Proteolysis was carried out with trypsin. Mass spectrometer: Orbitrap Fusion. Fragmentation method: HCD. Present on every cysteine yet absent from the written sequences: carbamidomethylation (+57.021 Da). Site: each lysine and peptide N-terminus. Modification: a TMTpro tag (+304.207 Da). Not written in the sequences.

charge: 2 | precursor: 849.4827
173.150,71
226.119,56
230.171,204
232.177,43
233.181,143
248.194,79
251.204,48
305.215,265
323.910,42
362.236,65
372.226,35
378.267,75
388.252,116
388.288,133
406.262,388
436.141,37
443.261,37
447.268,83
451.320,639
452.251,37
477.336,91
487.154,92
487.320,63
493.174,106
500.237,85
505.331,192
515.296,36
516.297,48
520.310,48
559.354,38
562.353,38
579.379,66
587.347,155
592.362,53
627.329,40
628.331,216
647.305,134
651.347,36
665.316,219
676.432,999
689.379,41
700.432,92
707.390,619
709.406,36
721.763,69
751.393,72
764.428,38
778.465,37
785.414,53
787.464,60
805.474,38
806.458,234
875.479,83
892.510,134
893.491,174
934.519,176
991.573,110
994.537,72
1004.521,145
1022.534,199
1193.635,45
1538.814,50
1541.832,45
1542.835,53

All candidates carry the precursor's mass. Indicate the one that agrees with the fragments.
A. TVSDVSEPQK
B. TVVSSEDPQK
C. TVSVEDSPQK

Answer: A

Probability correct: 99%
Matched peaks: int(PQ) (226.119) | intact tag (305.215) | a1 (378.267) | b1 (406.262) | y1 (451.320) | a2 (477.336) | b2-H2O (487.320) | b2 (505.331) | y2-NH3 (562.353) | y2 (579.379) | b3 (592.362) | y3 (676.432) | b4-H2O (689.379) | b4 (707.390) | a5 (778.465) | y4-H2O (787.464) | y4 (805.474) | b5 (806.458) | b6-H2O (875.479) | y5 (892.510) | b6 (893.491) | y6 (991.573) | a7 (994.537) | b7-H2O (1004.521) | b7 (1022.534) | y8 (1193.635)